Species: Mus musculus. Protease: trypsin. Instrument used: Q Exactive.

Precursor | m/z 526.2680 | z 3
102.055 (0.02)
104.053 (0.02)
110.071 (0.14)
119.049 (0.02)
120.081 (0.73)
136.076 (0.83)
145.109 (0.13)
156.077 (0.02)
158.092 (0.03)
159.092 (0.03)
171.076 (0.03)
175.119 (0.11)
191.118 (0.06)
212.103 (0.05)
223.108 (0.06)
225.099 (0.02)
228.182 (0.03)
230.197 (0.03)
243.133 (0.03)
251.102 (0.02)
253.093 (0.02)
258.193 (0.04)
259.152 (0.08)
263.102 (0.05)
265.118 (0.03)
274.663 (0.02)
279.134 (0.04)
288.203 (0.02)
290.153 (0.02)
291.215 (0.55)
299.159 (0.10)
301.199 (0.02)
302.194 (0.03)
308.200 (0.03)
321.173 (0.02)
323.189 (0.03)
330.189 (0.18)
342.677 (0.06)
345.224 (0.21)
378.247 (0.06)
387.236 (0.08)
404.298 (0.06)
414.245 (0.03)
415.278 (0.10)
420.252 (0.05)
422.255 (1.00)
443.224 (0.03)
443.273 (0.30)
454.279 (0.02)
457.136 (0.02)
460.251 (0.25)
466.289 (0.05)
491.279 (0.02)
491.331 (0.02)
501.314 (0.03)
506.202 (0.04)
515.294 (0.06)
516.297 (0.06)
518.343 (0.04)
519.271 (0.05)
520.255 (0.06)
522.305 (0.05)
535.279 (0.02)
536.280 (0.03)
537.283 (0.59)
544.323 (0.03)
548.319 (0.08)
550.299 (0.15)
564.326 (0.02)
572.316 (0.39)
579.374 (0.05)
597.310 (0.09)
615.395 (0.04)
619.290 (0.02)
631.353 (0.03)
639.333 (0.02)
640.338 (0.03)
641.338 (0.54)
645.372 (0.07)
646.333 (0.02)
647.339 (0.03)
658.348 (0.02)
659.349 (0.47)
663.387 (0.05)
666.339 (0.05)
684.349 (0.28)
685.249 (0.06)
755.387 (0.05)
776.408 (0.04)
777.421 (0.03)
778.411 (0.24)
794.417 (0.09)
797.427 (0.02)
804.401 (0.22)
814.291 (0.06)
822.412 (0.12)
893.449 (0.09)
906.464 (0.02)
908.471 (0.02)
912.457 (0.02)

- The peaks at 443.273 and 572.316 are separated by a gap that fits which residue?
  The separation is 129.043, consistent with glutamate (E) at residue mass 129.043.

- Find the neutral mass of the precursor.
  1575.782 Da [(m/z − 1.00728) × 3].

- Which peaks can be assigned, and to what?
  y1 +K(itraq4) 291.215; y2 +M 422.255; y3 +N(deam) 537.283; y4 +F 684.349; y4++ 342.677; y5 +A 755.387; b1 +(itraq4)-N 259.152; b2 +A 330.189; b3 +L 443.273; b4 +E 572.316; b5 +S 659.349; b6 +Y 822.412; b7 +A 893.449; y3-H2O 519.271; y4-H2O 666.339; b5-H2O 641.338; b6-H2O 804.401; a2 302.194; a3 415.278; a4 544.323; a5 631.353; a6 794.417; internal SY-CO 223.108; internal LE 243.133; internal SY 251.102; internal FN(deam) 263.102; Imm-E 102.055; Imm-M 104.053; Imm-F 120.081; Imm-Y 136.076; whole tag 145.109

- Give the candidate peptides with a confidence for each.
  (itraq4)-NALESYAFN(deam)MK(itraq4) (high, 99%)